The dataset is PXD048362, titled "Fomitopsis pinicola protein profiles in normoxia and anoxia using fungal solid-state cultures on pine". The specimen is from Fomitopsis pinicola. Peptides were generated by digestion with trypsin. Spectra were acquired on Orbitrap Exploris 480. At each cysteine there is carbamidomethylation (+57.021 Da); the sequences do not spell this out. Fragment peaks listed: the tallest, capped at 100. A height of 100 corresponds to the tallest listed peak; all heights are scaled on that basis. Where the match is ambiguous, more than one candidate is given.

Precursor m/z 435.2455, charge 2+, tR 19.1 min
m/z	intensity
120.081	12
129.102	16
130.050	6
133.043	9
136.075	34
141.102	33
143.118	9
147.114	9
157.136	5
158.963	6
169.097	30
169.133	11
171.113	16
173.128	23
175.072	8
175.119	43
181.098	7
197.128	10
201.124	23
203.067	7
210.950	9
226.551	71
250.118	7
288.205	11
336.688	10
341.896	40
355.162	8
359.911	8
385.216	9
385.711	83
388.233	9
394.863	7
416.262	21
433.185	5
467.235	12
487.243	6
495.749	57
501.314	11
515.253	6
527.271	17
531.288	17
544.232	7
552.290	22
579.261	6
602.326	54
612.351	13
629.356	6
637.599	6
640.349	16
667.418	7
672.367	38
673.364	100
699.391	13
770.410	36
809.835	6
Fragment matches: 175.119 y1, 416.262 y3, 531.288 y4, 602.326 y5, 673.364 y6, 770.410 y7, 385.711 y7(2+), 197.128 b2, 169.133 a2, 355.162 int(PAAD)
Likeliest peptide: VPAADLQR (secure)
Formula: C37H64N12O12
Cleavages seen: 6 of 7
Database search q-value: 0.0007
Observed mass: 868.476 Da
Order taken from the database: L6-Q7